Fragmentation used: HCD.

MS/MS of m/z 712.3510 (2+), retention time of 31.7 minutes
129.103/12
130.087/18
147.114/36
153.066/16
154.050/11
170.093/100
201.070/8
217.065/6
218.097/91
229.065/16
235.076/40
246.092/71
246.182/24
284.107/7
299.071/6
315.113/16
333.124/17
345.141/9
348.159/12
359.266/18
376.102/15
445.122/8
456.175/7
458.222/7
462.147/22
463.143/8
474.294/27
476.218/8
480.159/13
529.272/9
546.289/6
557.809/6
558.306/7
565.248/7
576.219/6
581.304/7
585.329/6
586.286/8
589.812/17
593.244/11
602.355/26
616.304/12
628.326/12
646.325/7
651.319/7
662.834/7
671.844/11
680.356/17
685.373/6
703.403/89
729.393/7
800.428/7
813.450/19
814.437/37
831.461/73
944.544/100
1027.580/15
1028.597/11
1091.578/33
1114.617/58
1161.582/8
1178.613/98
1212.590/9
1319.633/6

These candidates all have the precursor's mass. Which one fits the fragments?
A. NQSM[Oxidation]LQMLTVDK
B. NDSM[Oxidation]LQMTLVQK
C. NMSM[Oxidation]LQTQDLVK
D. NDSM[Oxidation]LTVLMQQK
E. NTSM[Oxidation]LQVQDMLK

The answer is NMSM[Oxidation]LQTQDLVK, option C.

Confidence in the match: very strong
Labelled peaks:
129.103,y1-H2O
130.087,y1-NH3
147.114,y1
217.065,internal-SM[Oxidation]-H2O
218.097,a2
229.065,b2-NH3
235.076,internal-SM[Oxidation]
246.092,b2
246.182,y2
315.113,b3-H2O
333.124,b3
345.141,internal-TQD
348.159,internal-SM[Oxidation]L
359.266,y3
462.147,b4-H2O
474.294,y4
476.218,internal-SM[Oxidation]LQ
480.159,b4
546.289,y9^2
557.809,y10-CH4SO^2
558.306,y10-CH4SO^2+i
565.248,a5
576.219,b5-NH3
585.329,y5-NH3
589.812,y10^2
593.244,b5
602.355,y5
646.325,y11-H2O^2
680.356,prec-CH4SO^2
703.403,y6
813.450,y7-H2O
814.437,y7-NH3
831.461,y7
944.544,y8
1027.580,y9-CH4SO
1091.578,y9
1114.617,y10-CH4SO
1161.582,y10-NH3
1178.613,y10